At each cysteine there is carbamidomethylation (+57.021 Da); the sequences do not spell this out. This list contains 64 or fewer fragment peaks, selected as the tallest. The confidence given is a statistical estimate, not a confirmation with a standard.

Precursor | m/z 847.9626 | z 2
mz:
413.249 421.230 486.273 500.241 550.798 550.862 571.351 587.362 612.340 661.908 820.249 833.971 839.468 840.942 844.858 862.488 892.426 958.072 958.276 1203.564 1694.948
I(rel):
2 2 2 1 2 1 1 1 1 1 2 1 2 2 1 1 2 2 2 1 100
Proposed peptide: TRLDYALFQLTPTR
Assignment confidence: weak
Precursor neutral mass: 1693.911 Da
Peak labels: 587.362 = y5; 862.488 = y7; 486.273 = b4; 839.468 = precursor-NH3^2+

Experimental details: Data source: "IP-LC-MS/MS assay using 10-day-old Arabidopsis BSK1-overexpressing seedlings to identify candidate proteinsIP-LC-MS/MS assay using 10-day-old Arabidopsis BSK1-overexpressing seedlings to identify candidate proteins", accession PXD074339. Sample from Arabidopsis thaliana. Seedling proteins extracted in sucrose/Tris buffer, anti-GFP magnetic bead immunoprecipitation, DTT reduction, iodoacetamide alkylation, trypsin digestion; Easy-nLC 1200 coupled to timsTOF Pro LC-MS/MS. Recorded for this sample: material: seedlings; time: 10 days; extract: anti-GFP immunoprecipitation. Protease for the digest: trypsin. Spectra from timsTOF Pro, fragmentation method CID.